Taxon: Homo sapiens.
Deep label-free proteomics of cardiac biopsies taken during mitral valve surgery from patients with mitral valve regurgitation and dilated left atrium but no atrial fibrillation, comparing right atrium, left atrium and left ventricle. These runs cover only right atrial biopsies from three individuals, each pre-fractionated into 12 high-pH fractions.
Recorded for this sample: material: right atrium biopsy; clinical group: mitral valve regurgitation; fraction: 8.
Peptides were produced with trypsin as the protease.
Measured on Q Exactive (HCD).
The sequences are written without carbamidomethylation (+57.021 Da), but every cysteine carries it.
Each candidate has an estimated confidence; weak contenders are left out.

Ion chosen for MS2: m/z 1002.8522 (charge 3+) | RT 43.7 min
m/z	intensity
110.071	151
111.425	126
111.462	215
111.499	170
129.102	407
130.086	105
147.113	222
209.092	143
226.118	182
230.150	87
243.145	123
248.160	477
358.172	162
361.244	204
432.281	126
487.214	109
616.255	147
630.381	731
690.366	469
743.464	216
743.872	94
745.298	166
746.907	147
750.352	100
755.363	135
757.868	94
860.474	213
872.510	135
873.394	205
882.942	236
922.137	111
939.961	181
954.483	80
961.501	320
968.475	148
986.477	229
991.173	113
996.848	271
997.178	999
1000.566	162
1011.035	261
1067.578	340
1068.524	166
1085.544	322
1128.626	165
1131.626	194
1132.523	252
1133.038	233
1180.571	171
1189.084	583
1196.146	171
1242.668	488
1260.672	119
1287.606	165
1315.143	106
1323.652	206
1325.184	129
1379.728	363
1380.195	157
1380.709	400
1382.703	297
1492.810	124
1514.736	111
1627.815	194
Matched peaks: 147.113 y1 +K, 248.160 y2 +T, 361.244 y3 +L, 432.281 y4 +A, 630.381 y6 +PT, 743.464 y7 +L, 872.510 y8 +E, 1000.566 y9 +Q, 1128.626 y10 +Q, 1242.668 y11 +N, 1379.728 y12 +H, 690.366 y12 2+, 1492.810 y13 +L, 746.907 y13 2+, 860.474 y15 2+ +NI, 961.501 y17 2+ +SN[Deamidated], 1011.035 y18 2+ +V, 1067.578 y19 2+ +L, 1131.626 y20 2+ +K, 1196.146 y21 2+ +E, 1260.672 y22 2+ +E, 1325.184 y23 2+ +E, 1382.703 y24 2+ +D, 922.137 y24 3+, 243.145 b2 +NK, 358.172 b3 +D, 487.214 b4 +E, 616.255 b5 +E, 745.298 b6 +E, 873.394 b7 +K, 986.477 b8 +L, 1085.544 b9 +V, 1287.606 b11 +SN[Deamidated], 1514.736 b13 +NI, 757.868 b13 2+, 1627.815 b14 +L, 882.942 b15 2+ +H, 939.961 b16 2+ +N, 1189.084 b20 2+, 1323.652 b23 2+ +PTA, 1380.195 b24 2+ +L, 129.102 y1-H2O, 130.086 y1-NH3, 230.150 y2-H2O, 226.118 b2-NH3, 968.475 b8-H2O, 1068.524 b9-NH3, 1180.571 b20-NH3 2+, 1315.143 b23-NH3 2+, 996.848 precursor-H2O 3+, 997.178 precursor-NH3 3+, 110.071 immonium H, 1380.709 b24 2+ M+1
ID: NKDEEEKLVSN[Deamidated]NILHNQQELPTALTK 0.98
From protein: Reticulon-4 (RTN4, Q9NQC3)
Protein positions: 327-352
Species: Homo sapiens
Order taken from the database: N1-K2, S10-N11, N12-I13, P21-T22